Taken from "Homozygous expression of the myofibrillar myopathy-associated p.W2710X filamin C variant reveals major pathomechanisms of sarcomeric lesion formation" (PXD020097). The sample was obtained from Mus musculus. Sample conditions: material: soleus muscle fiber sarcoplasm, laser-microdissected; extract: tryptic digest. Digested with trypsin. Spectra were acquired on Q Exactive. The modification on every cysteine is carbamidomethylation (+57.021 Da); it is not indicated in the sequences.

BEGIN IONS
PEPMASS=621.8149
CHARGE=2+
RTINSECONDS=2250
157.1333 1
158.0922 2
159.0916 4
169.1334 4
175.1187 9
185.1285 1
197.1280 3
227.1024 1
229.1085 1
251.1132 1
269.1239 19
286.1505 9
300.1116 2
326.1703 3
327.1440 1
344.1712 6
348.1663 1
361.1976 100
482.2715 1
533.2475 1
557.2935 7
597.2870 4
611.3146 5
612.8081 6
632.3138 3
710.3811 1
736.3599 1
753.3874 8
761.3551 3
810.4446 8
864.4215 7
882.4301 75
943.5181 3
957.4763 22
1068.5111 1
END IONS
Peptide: ERPVEVGDWR (very strong)
Calculated mass: 1241.6153 Da
Explained intensity: 91%
Source protein: Troponin I, slow skeletal muscle (Tnni1, Q9WUZ5)
Location: 153-162
Precursor neutral mass: 1241.615 Da
Peak assignments: 361.1976 is y2 | 882.4301 is b8 | 957.4763 is y8 | 269.1239 is b2-NH3 | 286.1505 is b2 | 175.1187 is y1 | 864.4215 is b8-H2O | 557.2935 is y9²⁺ | 612.8081 is parent-H2O²⁺ | 344.1712 is y2-NH3 | 611.3146 is b5 | 169.1334 is internal PV-CO | 597.2870 is internal PVEVGD | 159.0916 is W immonium | 632.3138 is y5 | 326.1703 is internal PVE | 761.3551 is y6 | 197.1280 is internal PV | 158.0922 is y1-NH3 | 533.2475 is y4 | 482.2715 is b4 | 710.3811 is b6 | 1068.5111 is b9